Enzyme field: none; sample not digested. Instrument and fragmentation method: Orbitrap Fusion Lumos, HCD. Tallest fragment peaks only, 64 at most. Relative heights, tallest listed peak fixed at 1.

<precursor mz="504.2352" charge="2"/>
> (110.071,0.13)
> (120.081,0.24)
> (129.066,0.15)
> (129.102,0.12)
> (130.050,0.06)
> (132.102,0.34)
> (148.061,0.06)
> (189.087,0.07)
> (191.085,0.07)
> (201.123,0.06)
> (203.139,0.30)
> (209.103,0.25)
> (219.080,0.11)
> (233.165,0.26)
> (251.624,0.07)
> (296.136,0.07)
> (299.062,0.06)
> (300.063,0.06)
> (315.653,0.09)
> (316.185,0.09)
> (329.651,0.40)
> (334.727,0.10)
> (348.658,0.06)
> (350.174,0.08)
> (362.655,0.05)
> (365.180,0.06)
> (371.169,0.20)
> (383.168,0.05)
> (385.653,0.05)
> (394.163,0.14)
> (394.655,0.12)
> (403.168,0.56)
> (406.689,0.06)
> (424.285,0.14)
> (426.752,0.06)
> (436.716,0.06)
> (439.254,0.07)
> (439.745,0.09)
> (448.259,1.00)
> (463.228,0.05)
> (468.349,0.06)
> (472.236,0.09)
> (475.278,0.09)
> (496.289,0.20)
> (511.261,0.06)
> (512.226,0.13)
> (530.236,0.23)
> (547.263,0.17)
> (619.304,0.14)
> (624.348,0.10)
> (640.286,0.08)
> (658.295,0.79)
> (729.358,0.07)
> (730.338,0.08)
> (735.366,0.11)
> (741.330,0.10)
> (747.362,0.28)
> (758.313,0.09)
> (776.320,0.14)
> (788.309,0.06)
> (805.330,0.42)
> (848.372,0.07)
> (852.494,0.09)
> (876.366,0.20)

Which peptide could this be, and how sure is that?
#1 AHSSFQM(ox)AL (prob. 0.99)

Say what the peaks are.
110.071 is immonium H | 120.081 is immonium F | 132.102 is y1 | 191.085 is int. M(ox)A-CO | 203.139 is y2 | 209.103 is b2 | 219.080 is int. M(ox)A | 296.136 is b3 | 329.651 is b6++ | 350.174 is y3 | 383.168 is b4 | 394.163 is b7-H2O++ | 394.655 is b7-NH3++ | 403.168 is b7++ | 472.236 is p-CH4SO++ | 512.226 is b5-H2O | 530.236 is b5 | 640.286 is b6-H2O | 658.295 is b6 | 735.366 is y7-CH4SO | 741.330 is b7-CH4SO | 788.309 is b7-NH3 | 805.330 is b7 | 848.372 is a8 | 876.366 is b8

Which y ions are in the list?
y1, y2 and y3.

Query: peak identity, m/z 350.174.
The peak at m/z 350.174 comes from y3, that is, the last 3 residues (MAL), charge 1+.